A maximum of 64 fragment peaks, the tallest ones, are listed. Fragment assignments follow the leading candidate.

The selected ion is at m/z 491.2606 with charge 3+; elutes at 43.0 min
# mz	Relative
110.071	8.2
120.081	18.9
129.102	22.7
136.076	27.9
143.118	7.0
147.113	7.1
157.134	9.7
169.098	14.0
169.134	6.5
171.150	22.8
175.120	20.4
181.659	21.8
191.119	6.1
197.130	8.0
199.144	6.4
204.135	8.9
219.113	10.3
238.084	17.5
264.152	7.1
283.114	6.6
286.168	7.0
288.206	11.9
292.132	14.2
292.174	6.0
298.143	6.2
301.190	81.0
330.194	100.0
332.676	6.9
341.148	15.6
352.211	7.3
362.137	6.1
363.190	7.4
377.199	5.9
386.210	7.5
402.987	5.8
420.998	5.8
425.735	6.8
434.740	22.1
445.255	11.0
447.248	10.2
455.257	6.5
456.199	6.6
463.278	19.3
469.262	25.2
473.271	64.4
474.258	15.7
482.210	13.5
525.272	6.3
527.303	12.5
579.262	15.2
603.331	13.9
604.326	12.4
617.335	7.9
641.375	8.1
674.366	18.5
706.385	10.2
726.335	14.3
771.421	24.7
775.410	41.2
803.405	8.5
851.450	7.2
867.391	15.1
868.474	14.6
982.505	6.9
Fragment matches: Imm-Y = 136.076; y8 = 771.421; a2 = 171.150; y9²⁺ = 434.740; y1 = 175.120; y7 = 674.366; y9 = 868.474; y6 = 603.331; b5 = 604.326; y4 = 445.255; y8²⁺ = 386.210; b8-H2O = 851.450; y10 = 982.505; y9-H2O²⁺ = 425.735; b2 = 199.144; y8-H2O²⁺ = 377.199
Ranking: {"VVYQNPPAGTGVNR": "99%"}
PTMs: none
Molecular formula: C64H102N20O20
Theoretical neutral mass: 1470.7579 Da
Backbone bonds with an ion: 8 of 13
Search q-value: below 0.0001
Source protein: Serine/threonine-protein kinase PknB (pknB, P9WI81)
Taxon: Mycobacterium tuberculosis
Neutral mass: 1470.760 Da
Order not fixed by the main ion series: Y3-Q4, G9-T10, G11-N13

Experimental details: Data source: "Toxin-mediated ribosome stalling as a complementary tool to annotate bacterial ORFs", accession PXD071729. This one is from Mycobacterium tuberculosis H37Rv. The peptides result from digestion with trypsin. Measurements were performed with Orbitrap Eclipse as the instrument.